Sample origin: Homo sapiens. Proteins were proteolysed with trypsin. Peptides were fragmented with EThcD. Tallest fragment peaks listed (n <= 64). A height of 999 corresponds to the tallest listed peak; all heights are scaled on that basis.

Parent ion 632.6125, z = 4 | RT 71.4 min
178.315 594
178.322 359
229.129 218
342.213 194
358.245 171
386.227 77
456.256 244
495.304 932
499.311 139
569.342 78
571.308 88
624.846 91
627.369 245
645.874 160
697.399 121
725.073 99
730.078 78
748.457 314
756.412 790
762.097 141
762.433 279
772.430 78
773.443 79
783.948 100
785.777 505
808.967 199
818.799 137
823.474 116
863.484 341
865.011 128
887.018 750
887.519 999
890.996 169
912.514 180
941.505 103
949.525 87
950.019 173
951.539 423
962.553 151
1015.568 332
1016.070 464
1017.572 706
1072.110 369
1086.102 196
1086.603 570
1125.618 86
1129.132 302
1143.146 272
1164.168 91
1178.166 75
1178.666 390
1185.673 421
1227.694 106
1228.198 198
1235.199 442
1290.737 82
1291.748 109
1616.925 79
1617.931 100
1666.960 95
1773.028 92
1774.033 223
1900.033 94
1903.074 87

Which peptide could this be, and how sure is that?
{"GVALHRPDVYLLPPAREQLNLR": "99%"}

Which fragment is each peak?
y6+ at 772.43; z3+ at 386.23; z4+ at 499.31; z5+ at 627.37; z6+ at 756.41; z7+ at 912.51; z11+ at 1290.74; z11++ at 645.87; z13++ at 783.95; z15++ at 891.00; z17++ at 1017.57; z18++ at 1086.10; z19+++ at 762.10; z20++ at 1178.17; z20+++ at 785.78; z21++ at 1227.69; z21+++ at 818.80; c4+ at 358.25; c5+ at 495.30; c7+ at 748.46; c8+ at 863.48; c9+ at 962.55; c10+ at 1125.62; c14++ at 773.44; c15+ at 1616.93; c15++ at 808.97; c16+ at 1773.03; c16++ at 887.02; c17++ at 951.54; c18++ at 1015.57; c19++ at 1072.11; c20++ at 1129.13; c21++ at 1185.67; y7-NH3++ at 456.26; z10+H+ at 1178.67; z11+H+ at 1291.75; z14+H+ at 1666.96; z19+++ isotope at 762.43; c16++ isotope at 887.52; c18++ isotope at 1016.07; z21++ isotope at 1228.20; c15+ isotope at 1617.93

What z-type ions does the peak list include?
z3, z4, z5, z6, z7, z11, z13, z15, z17, z18, z19, z20 and z21.

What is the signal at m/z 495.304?
m/z 495.304 is due to c5+, that is, the first 5 residues (GVALH), charge 1+.

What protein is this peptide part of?
Immunoglobulin heavy constant mu (IGHM, P01871), residues 323 to 344 (not unique: other genes encoding it, 1).

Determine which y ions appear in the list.
y6.